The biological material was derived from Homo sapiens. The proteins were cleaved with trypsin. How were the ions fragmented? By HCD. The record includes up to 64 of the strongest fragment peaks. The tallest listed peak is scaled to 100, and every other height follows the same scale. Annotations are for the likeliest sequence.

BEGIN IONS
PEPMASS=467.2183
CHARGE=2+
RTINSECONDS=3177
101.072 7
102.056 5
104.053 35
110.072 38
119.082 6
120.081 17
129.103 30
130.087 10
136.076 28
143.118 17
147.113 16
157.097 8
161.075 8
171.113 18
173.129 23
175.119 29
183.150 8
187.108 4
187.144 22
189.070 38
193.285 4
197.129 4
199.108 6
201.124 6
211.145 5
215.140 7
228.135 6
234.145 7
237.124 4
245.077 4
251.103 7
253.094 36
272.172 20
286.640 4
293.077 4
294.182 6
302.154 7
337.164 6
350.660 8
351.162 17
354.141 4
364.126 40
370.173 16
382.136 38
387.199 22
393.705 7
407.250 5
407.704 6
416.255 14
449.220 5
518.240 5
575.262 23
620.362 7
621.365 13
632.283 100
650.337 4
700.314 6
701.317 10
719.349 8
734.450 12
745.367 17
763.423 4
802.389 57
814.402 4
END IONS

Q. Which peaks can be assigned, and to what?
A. [(104.053, "Imm-M"), (161.075, "a2+"), (175.119, "y1+"), (189.070, "b2+"), (228.135, "GLG internal"), (302.154, "b3+"), (370.173, "y3-NH3+"), (387.199, "y3+"), (518.240, "y4+"), (575.262, "y5+"), (632.283, "y6+"), (745.367, "y7+"), (802.389, "y8+")]

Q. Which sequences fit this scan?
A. MGLGGMPDR
Confidence: 99%